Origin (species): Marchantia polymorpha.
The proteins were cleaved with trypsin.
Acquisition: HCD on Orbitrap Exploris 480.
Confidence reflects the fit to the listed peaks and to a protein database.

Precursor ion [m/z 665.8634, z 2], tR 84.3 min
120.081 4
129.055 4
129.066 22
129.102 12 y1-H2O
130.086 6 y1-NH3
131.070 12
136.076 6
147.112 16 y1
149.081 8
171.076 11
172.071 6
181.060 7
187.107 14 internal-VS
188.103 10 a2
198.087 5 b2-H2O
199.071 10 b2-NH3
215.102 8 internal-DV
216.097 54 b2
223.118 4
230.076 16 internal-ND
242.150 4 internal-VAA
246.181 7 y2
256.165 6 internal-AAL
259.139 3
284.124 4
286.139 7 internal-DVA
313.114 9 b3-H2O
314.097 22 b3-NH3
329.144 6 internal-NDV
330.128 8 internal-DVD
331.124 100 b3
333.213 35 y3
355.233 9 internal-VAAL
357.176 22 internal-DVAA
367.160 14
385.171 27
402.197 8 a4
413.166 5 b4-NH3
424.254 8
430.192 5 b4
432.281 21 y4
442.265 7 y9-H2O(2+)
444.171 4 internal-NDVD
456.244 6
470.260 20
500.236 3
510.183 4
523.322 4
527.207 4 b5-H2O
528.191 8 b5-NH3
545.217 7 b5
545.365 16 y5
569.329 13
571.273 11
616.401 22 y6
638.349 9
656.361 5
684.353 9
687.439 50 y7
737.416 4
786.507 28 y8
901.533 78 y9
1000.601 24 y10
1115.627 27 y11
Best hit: TNDVDVAALVSVK [almost certain]
Elemental formula: C57H99N15O21 | Bonds covered: 11 of 12 | Protein match: non-specific serine/threonine protein kinase (Mp_4g18390, A0AAF6BB89) | Position in protein: 362-374 | Species: Marchantia polymorpha | Observed mass: 1329.712 Da | Residues the ladder does not order: T1-N2